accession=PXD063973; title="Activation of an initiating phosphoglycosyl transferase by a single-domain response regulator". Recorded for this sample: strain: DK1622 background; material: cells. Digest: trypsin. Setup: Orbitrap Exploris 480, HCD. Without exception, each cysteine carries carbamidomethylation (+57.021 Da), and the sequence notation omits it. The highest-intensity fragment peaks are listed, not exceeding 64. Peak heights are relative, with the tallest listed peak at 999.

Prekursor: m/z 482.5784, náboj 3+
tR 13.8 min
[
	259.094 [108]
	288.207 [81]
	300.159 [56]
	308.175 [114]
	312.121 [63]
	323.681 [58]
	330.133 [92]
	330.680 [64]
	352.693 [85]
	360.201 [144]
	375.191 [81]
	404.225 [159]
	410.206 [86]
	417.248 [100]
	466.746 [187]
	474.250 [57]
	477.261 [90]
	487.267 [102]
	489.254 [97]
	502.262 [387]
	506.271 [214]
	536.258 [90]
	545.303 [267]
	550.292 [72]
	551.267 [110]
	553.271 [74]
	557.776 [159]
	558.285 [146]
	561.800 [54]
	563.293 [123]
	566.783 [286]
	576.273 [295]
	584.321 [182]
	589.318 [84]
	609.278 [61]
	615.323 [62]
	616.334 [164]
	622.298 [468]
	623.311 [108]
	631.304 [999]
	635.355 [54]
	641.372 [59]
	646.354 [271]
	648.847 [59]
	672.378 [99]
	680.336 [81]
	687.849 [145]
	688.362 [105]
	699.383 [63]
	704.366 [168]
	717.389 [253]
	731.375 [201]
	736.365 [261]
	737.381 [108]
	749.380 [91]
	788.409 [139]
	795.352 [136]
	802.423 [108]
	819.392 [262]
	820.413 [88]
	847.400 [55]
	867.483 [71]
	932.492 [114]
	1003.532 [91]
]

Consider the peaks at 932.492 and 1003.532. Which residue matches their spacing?
It works out to 71.040, which fits alanine (A) (residue mass 71.037).

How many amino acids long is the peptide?
Residues: 13.

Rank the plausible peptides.
1) ALEEALDKSEGQR (99%)

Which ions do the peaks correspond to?
631.304 y11^2 | 622.298 y11-H2O^2 | 502.262 y9^2 | 576.273 y5 | 566.783 y10^2 | 819.392 y7 | 466.746 y8^2 | 704.366 y6 | 557.776 y10-H2O^2 | 687.849 y12^2 | 360.201 y3 | 932.492 y8 | 259.094 int. EE | 330.133 int. EEA | 1003.532 y9 | 410.206 y7^2 | 352.693 y6^2 | 312.121 int. EEA-H2O | 300.159 int. ALD
Probable co-eluting peptide: IGHPGTPAATQELR (3+, m/z 483.26): 288.207 y2 | 308.175 b3 | 417.248 y3 | 545.303 y4 | 563.293 b6 | 646.354 y5 | 717.389 y6 | 802.423 b9